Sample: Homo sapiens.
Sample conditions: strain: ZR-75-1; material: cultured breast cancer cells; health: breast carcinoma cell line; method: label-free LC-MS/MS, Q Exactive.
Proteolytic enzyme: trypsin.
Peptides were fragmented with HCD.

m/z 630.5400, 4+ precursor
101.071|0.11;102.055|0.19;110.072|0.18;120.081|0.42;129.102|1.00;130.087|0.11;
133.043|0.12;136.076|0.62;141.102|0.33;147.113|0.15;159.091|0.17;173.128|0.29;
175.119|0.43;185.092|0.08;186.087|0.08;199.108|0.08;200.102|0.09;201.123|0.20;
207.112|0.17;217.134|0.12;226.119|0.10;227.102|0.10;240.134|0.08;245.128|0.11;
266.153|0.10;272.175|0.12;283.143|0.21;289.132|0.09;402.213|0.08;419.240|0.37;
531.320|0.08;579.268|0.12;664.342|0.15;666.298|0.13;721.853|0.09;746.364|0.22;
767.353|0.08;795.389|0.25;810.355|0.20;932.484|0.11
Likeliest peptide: KC[+57.0215]PFYAAEQ[+0.9840]DKGALEGSSC[+57.0215]PFR
Est. probability: 55%
Competing matches: KC[+57.0215]PFYAAEQDKGALEGSSC[+57.0215]PFR at M+1 35%
Measured neutral mass: 2518.131 Da
Explained peaks under the best match:
* 102.055 = E immonium
* 120.081 = F immonium
* 133.043 = C(cam) immonium
* 136.076 = Y immonium
* 175.119 = y1
* 289.132 = b2
* 402.213 = y3-NH3
* 419.240 = y3
* 579.268 = y4
* 666.298 = y5
* 767.353 = b6
* 810.355 = y7